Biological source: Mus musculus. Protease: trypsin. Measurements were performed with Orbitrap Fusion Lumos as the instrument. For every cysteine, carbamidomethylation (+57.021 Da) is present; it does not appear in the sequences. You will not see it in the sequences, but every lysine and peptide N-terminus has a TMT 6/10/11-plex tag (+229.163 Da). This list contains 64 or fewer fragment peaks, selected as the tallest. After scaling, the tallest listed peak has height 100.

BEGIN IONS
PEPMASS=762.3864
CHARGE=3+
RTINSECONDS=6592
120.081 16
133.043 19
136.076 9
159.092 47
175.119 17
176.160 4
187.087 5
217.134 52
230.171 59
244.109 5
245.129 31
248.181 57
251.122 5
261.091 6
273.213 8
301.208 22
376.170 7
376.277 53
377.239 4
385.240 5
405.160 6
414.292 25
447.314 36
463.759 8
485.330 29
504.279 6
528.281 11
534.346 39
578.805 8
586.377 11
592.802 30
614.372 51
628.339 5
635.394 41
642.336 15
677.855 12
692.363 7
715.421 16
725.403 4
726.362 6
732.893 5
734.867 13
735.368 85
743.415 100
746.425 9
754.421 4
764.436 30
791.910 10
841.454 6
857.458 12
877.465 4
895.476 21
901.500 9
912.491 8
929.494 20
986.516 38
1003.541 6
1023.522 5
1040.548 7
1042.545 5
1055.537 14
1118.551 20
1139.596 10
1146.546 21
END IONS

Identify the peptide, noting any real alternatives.
#1 ALAEEWGCPFMETSAK (prob. 0.99)

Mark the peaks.
743.415: b5, 230.171: tag ion, 376.277: y1, 217.134: int PF-CO, 614.372: b4, 159.092: imm W, 635.394: y4, 534.346: y3, 986.516: b7, 447.314: y2, 245.129: int PF, 764.436: y5, 485.330: b3, 414.292: b2, 301.208: b1, 895.476: y6, 1146.546: b8, 929.494: b6, 1118.551: a8, 133.043: imm C(cam), 715.421: a5, 120.081: imm F, 586.377: a4, 1139.596: y8, 901.500: a6, 746.425: y5-H2O, 273.213: a1, 376.170: int PFM, 405.160: int CPF, 261.091: int ME, 1042.545: y7, 244.109: int WG, 725.403: b5-H2O, 877.465: y6-H2O

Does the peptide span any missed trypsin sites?
Missed cleavages: none.

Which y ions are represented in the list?
y1, y2, y3, y4, y5, y6, y7 and y8.